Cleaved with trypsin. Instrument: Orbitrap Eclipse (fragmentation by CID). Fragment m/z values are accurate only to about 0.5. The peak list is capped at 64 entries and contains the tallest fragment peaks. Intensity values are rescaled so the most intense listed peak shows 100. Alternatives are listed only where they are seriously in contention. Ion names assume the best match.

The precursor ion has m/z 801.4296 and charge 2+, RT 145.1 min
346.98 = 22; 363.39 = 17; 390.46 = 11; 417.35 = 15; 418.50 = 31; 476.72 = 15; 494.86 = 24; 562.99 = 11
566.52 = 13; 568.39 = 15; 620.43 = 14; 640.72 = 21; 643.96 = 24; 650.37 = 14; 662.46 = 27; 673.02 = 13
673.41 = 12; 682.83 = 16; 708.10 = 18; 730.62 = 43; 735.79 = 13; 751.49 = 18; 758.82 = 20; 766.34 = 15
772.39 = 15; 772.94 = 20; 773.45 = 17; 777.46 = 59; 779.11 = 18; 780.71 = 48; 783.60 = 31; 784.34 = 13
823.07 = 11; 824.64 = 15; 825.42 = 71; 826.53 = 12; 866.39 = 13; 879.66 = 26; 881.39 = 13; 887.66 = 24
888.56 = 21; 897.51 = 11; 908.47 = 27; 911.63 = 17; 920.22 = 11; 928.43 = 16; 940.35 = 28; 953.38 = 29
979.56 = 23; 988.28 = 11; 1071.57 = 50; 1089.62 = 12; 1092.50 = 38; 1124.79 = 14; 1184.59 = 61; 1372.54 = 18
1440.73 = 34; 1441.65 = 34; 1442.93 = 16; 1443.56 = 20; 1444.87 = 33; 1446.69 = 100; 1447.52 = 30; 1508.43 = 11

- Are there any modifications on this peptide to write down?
  Yes, it is modified: a TMTpro tag on the N-terminus.

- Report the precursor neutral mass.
  1600.845 Da, the result of (m/z minus 1.00728) times 2.

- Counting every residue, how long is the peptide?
  It has 11 residues.

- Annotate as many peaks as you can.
  y7: 825.42
y8: 940.35
y9: 1071.57
y10: 1184.59
b1: 418.50
b3: 662.46
b4: 777.46
b5: 908.47
b6: 979.56
b7: 1092.50
a1: 390.46
y7 isotope: 826.53

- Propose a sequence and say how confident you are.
  1) (+304.21)-LLMDMALFMGR	0.99

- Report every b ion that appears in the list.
  b1, b3, b4, b5, b6 and b7.